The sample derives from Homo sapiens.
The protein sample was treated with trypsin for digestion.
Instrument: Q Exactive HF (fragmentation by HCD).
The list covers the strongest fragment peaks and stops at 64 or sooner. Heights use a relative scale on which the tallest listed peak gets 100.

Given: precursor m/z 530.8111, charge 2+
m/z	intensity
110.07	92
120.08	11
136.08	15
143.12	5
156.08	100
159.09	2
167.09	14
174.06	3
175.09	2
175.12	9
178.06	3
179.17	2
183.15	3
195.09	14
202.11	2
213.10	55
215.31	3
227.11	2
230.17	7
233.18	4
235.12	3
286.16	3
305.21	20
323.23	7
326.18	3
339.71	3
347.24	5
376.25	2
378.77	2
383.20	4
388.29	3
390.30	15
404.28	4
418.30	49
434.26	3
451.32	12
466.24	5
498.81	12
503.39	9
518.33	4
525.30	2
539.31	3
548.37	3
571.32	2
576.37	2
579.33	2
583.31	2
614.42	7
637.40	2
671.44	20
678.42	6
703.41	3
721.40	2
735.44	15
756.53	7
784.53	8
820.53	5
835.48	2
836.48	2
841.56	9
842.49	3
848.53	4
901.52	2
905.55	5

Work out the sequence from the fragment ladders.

The precursor sits at m/z 530.8111 with charge 2+, so the neutral mass is 1059.608 Da.

y ions, from the C-terminus, starting at water plus a proton (19.018):
y1 156.08: +137.06 = H
y2 213.10: +57.02 = G
y3 326.18: +113.08 = L/I
y4 383.20: +57.02 = G
From the last y ion to the whole peptide (MH+): 677.41 = a gap of unknown composition

b series, N-terminal end first, starting from the mass of a proton (1.007):
b1 418.30: +417.29 = L/I with the terminal +304.21
b3 678.42: +260.12 = possibly L/I + M(+15.99), or P + Y
b4 735.44: +57.02 = G
b5 848.53: +113.09 = L/I
b6 905.55: +57.02 = G
MH+ less water exceeds the last b ion by 137.05, corresponding to H

Result: [TMTpro]-L[gap 260.12]GLGH, incomplete where a mass is shown. Mass does not tell L from I, so L stands for either.

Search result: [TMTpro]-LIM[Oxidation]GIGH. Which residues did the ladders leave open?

The gap of 260.12 is IM[Oxidation], calculated 260.119.
Peptide mass: 1059.607 Da (calculated).

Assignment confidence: almost certain
Peak annotations: {"156.08": "y1", "213.10": "y2", "326.18": "y3", "383.20": "y4", "418.30": "b1", "678.42": "b3", "735.44": "b4", "848.53": "b5", "905.55": "b6", "195.09": "y2-18", "466.24": "y5-64", "579.33": "y6-64", "614.42": "b3-64", "671.44": "b4-64", "784.53": "b5-64", "390.30": "a1", "503.39": "a2", "820.53": "a5", "498.81": "parent-64^2", "110.07": "H immonium", "305.21": "cleaved tag"}